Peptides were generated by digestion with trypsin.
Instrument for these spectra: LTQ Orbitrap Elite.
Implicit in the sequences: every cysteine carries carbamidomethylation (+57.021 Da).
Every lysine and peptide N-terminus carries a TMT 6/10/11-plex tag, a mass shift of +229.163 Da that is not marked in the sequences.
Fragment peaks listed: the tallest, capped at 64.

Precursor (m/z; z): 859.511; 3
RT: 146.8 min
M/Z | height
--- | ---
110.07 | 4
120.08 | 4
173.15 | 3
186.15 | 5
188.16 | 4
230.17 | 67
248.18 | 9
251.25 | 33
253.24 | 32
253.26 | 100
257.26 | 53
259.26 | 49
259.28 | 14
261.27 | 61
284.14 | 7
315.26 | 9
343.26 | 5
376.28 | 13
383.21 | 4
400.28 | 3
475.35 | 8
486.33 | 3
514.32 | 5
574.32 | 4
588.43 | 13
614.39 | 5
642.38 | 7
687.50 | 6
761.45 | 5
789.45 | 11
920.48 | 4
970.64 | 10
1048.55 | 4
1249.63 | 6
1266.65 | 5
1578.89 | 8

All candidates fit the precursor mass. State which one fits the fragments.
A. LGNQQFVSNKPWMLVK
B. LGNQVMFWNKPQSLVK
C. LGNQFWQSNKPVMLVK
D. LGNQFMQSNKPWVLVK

D = LGNQFMQSNKPWVLVK. Matched b and y ions: 7 for A, 7 for B, 8 for C and 13 for D.

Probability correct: 99%
Identified fragments:
120.08 → immonium F
230.17 → intact tag
315.26 → a1
343.26 → b1
376.28 → y1
400.28 → b2
475.35 → y2
486.33 → a3
514.32 → b3
588.43 → y3
614.39 → a4
642.38 → b4
687.50 → y4
761.45 → a5
789.45 → b5
920.48 → b6
970.64 → y6
1048.55 → b7
1249.63 → b9